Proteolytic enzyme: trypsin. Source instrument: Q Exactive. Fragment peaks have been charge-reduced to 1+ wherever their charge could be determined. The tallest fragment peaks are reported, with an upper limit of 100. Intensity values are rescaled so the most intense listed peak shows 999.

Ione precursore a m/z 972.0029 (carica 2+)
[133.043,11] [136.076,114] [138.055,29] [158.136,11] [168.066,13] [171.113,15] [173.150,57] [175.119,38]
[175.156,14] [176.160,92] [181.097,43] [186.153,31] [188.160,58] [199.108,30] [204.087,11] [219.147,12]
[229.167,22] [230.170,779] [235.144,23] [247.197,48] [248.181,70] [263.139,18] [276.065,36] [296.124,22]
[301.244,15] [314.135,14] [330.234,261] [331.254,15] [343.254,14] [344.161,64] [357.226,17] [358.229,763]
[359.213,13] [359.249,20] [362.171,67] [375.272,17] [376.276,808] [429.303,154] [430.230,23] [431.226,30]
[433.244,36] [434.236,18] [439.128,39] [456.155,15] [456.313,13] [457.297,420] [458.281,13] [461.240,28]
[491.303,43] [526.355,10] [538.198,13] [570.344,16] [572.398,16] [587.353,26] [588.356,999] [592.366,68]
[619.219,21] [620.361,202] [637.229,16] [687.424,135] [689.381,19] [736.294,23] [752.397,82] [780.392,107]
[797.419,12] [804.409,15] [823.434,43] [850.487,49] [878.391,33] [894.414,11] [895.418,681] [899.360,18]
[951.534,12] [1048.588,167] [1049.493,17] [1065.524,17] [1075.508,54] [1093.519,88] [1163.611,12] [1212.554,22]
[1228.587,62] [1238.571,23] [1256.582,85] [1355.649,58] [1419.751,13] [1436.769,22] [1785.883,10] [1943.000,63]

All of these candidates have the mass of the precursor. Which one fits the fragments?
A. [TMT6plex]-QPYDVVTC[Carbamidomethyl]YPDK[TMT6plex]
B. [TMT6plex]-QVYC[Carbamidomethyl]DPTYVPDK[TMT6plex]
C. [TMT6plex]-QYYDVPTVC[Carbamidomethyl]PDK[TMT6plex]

Option B, [TMT6plex]-QVYC[Carbamidomethyl]DPTYVPDK[TMT6plex]. A count of matched b and y ions gives 5 for A, 16 for B and 5 for C.

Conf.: 99%
Interpreted peaks: y1 = 376.276, y2 = 491.303, y3 = 588.356, y4 = 687.424, y5 = 850.487, y6 = 951.534, y7 = 1048.588, y8 = 1163.611, b1 = 358.229, b2 = 457.297, b3 = 620.361, b4 = 780.392, b5 = 895.418, b7 = 1093.519, b8 = 1256.582, b9 = 1355.649, y1-NH3 = 359.249, y3-H2O = 570.344, b5-NH3 = 878.391, b7-H2O = 1075.508, b8-H2O = 1238.571, a1 = 330.234, a2 = 429.303, a3 = 592.366, a4 = 752.397, a7 = 1065.524, a8 = 1228.587, precursor = 1943.000, int. PT-CO = 171.113, int. PT-H2O = 181.097, int. PT = 199.108, int. VY-CO = 235.144, int. VY = 263.139, int. C[Carbamidomethyl]D = 276.065, int. DPT-H2O = 296.124, int. DPT = 314.135, int. PTY-H2O = 344.161, int. PTY = 362.171, int. YC[Carbamidomethyl]D = 439.128, int. PTYV = 461.240, int. VYC[Carbamidomethyl]D = 538.198, Imm-C(cam) = 133.043, Imm-Y = 136.076, intact tag = 230.170